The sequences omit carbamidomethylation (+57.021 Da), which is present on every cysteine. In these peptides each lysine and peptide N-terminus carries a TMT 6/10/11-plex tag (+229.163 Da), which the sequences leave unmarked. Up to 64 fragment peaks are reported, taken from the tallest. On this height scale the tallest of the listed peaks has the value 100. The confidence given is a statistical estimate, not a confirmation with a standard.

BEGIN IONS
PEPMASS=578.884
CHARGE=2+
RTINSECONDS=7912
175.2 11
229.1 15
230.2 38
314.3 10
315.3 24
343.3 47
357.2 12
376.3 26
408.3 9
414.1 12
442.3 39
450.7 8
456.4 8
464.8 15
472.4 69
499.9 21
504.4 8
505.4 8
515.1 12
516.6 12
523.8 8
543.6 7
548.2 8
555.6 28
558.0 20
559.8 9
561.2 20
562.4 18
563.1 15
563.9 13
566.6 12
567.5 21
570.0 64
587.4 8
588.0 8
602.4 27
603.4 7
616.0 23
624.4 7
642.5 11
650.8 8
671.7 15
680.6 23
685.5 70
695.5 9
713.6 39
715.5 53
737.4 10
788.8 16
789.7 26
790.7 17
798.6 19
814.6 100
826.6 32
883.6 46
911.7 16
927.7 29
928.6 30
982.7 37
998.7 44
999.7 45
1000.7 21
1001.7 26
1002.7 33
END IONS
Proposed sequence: LVISALGVR
Reliability: 99%
Lower-ranked matches: n/a
Mods: only the fixed ones
Chemical formula: C50[13C]4H98N13[15N]O13
Theoretical neutral mass: 1155.7542 Da
Intensity explained: 41%
Backbone bonds with an ion: 8 of 8
Species: Homo sapiens
Fragment matches: y1+ 175.2, y6+ 602.4, y7+ 715.5, y8+ 814.6, b1+ 343.3, b2+ 442.3, b3+ 555.6, b4+ 642.5, b5+ 713.6, b6+ 826.6, b7+ 883.6, b8+ 982.7, y3-NH3+ 314.3, b4-H2O+ 624.4, b5-H2O+ 695.5, a1+ 315.3, a6+ 798.6, prec-H2O++ 570.0, y6+ isotope 603.4

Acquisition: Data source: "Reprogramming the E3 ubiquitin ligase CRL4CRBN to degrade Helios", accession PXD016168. The sample was taken from Homo sapiens. The sample: run type: fraction series; strain: Jurkat; material: cells; health: T-cell acute lymphoblastic leukemia cell line; time: 4 hours; tmt channels: vehicle (DMSO) x3, ALV1 1 µM, ALV2 1 µM; fraction: 10. The digest was prepared with trypsin. Data were collected with CID fragmentation on Orbitrap Fusion Lumos. Fragment m/z values are accurate only to about 0.5.